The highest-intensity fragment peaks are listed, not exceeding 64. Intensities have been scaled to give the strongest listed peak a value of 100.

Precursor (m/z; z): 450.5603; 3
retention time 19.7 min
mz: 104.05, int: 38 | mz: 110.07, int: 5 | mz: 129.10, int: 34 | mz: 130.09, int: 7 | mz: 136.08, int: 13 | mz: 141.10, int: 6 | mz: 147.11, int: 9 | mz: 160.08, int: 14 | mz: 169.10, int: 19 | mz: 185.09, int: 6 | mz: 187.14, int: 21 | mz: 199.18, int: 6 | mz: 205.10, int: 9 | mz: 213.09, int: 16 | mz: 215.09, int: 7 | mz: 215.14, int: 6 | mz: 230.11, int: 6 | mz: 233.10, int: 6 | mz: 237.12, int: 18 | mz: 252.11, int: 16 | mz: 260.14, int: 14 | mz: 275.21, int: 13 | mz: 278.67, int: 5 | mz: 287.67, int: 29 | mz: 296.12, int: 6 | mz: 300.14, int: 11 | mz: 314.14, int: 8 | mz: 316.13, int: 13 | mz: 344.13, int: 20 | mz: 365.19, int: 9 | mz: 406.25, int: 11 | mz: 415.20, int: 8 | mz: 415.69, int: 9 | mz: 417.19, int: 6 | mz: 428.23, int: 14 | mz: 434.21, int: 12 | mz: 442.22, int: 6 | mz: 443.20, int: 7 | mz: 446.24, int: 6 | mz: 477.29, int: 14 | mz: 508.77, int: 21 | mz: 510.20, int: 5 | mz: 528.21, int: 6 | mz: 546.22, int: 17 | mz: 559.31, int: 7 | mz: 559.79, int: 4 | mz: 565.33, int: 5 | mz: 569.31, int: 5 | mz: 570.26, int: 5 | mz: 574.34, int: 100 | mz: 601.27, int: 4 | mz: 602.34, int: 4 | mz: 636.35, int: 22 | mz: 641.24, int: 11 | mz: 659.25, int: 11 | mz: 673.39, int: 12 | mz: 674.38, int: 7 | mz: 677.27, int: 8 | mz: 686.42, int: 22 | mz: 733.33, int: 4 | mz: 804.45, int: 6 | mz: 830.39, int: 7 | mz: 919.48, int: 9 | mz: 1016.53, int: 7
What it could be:
1) MTTPDMVPAMKK (prob. 99%)
Formula: C57H100N14O17S3 | Cleavages seen: 10 of 11 | Organism: Methanococcus maripaludis | Neutral mass: 1348.659 Da | Order not fixed by the main ion series: M1-T2
Peak assignments: 147.11 y1; 275.21 y2; 406.25 y3; 477.29 y4; 574.34 y5; 287.67 y5^2; 804.45 y7; 919.48 y8; 1016.53 y9; 508.77 y9^2; 233.10 b2; 546.22 b5; 677.27 b6; 129.10 y1-18; 130.09 y1-17; 215.09 b2-18; 316.13 b3-18; 528.21 b5-18; 659.25 b6-18; 205.10 a2; 141.10 internal-PA-28; 169.10 internal-PA; 185.09 internal-PD-28; 213.09 internal-PD; 260.14 internal-MK; 296.12 internal-TPD-18; 300.14 internal-PAM; 314.14 internal-TPD; 344.13 internal-PDM; 428.23 internal-PAMK; 443.20 internal-PDMV; 104.05 immonium M

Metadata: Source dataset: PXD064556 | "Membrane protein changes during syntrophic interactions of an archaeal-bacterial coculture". The study covers Nitratidesulfovibrio vulgaris str. Hildenborough and Methanococcus maripaludis S2. Recorded for this sample: treatment: monoculture; material: whole cells; medium: CCMA medium, anaerobic, 37 °C; time: stationary phase. The proteins underwent trypsin digestion. MS instrument: Orbitrap Exploris 480 | fragmentation: HCD.